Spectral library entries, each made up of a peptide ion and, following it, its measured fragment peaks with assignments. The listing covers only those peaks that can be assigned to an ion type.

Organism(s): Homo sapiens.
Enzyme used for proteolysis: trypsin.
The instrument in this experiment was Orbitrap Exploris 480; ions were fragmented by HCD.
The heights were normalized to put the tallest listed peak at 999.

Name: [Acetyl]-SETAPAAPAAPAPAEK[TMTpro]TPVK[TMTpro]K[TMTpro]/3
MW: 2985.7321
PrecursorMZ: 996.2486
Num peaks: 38
141.102 195 internal-AP-28
169.097 512 internal-AP
240.134 658 internal-APA
241.082 215 b2-18
259.093 69 b2
266.150 45 internal-PAP
298.141 19 internal-PAE
305.215 78 intact tag
311.172 131 internal-APAA
332.146 46 a3
337.188 126 internal-PAAP
342.130 999 b3-18
360.141 214 b3
408.224 160 internal-PAAPA
413.167 531 b4-18
431.177 156 b4
451.320 73 y1
479.262 102 internal-PAAPAA
528.230 41 b5
540.376 17 y4^2
581.257 19 b6-18
599.268 16 b6
730.444 29 internal-PAEK[TMTpro]
831.493 33 internal-PAEK[TMTpro]T
871.573 17 y7^2
883.623 85 y2
898.531 36 internal-PAPAEK[TMTpro]
955.617 195 y9^2
982.695 17 y3
991.135 26 y10^2
1039.661 152 y11^2
1075.181 42 y12^2
1079.745 260 y4
1159.223 88 y14^2
1180.792 69 y5
1613.097 17 y6
1910.224 31 y9
2078.322 17 y11
How sure: confident, 99%

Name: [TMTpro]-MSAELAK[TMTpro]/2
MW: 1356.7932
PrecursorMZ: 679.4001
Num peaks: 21
288.119 68 internal-SAE
305.215 958 intact tag
408.261 225 a1
436.255 586 b1
451.320 972 y1
495.291 52 a2
505.274 44 b2-18
522.357 605 y2
523.287 334 b2
566.327 79 a3
594.324 311 b3
635.441 306 y3
695.373 171 a4
723.367 999 b4
746.472 47 y4-18
764.485 97 y4
808.452 73 a5
835.516 109 y5
836.451 530 b5
907.488 355 b6
922.552 179 y6
How sure: confident, 99%

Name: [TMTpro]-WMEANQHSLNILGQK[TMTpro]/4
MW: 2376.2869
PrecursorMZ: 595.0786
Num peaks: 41
110.071 839 immonium H
158.093 32 internal-AN-28
159.092 48 immonium W
171.113 40 internal-LG
173.129 27 internal-SL-28
186.088 111 internal-AN
201.124 38 internal-SL
207.088 37 internal-HS-18
225.098 75 internal-HS
226.164 41 y1^2
228.134 28 internal-LN
266.125 29 internal-QH
281.680 148 y2-17^2
305.215 288 intact tag
310.190 29 y3-17^2
451.320 999 y1
452.225 101 internal-HSLN
463.299 37 a1
491.294 204 b1
562.351 122 y2-17
579.378 117 y2
592.779 52 b7-17^2
601.291 232 b7^2
618.392 26 y3-18
619.374 139 y3-17
635.802 277 b8-18^2
636.400 780 y3
644.807 457 b8^2
692.343 176 b9-18^2
701.347 79 b9^2
723.384 31 a3
749.365 103 b10-18^2
749.485 53 y4
751.377 208 b3
758.370 500 b10^2
814.913 56 b11^2
822.413 148 b4
936.456 233 b5
1036.519 85 a6
1047.492 32 b6-17
1064.515 480 b6
How sure: confident, 99%

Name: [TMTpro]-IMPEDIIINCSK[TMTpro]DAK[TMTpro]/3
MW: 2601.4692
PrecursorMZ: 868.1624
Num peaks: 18
305.214 962 intact tag
342.130 281 internal-PED
390.304 391 a1
418.299 999 b1
451.320 741 y1
455.214 120 internal-PEDI
473.170 100 internal-MPED
522.357 381 y2
549.339 590 b2
568.297 92 internal-PEDII
637.382 125 y3
743.928 73 y8^2
890.459 418 b5
1003.547 184 b6
1116.630 97 b7
1373.780 125 y7
1486.852 88 y8
1713.026 92 y10
How sure: confident, 99%